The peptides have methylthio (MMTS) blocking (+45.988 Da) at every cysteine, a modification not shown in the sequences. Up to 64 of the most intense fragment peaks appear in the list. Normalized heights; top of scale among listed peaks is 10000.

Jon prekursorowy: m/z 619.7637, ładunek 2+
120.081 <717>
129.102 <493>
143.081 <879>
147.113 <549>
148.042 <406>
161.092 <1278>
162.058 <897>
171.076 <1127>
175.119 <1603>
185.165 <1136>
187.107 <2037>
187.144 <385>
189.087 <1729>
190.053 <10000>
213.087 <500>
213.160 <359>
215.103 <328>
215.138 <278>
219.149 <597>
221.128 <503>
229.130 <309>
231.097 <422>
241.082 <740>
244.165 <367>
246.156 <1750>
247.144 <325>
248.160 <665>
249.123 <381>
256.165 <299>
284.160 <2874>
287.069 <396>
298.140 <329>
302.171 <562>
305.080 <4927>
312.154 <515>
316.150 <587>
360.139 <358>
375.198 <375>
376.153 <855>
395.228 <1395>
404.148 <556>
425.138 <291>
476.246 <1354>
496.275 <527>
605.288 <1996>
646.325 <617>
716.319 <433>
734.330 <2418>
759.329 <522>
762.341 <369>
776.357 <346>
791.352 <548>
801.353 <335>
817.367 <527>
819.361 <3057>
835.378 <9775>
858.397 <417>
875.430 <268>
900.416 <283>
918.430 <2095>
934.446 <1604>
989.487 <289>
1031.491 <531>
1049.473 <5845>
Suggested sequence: [+42.0106]-M[+15.9949]DVTEETEAR [99%]
PTMs: acetylation on the N-terminus and oxidation on M1
Elemental formula: C48H79N13O23S
Theoretical neutral mass: 1237.5132 Da
Error: -0.3 ppm
From protein: 26S proteasome regulatory subunit RPN7 (AXG93_2018s1130, A0A176WFP0)
Protein positions: 1-10
Taxon: Marchantia polymorpha
Observed mass: 1237.513 Da
Residues whose order the peaks leave open: none
Peak annotations: 175.119 y1, 246.156 y2, 375.198 y3, 476.246 y4, 605.288 y5, 734.330 y6, 835.378 y7, 934.446 y8, 1049.473 y9, 190.053 b1, 305.080 b2, 404.148 b3, 229.130 y2-NH3, 716.319 y6-H2O, 817.367 y7-H2O, 241.082 b2-CH4SO, 287.069 b2-H2O, 162.058 a1, 376.153 a3, 187.107 internal DV-CO, 213.087 internal TE-H2O, 215.103 internal DV, 231.097 internal TE, 298.140 internal DVT-H2O, 316.150 internal DVT, 360.139 internal TEE

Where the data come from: The biological material was derived from Marchantia polymorpha. The digest was prepared with trypsin. The instrument in this experiment was Orbitrap Exploris 480; ions were fragmented by HCD.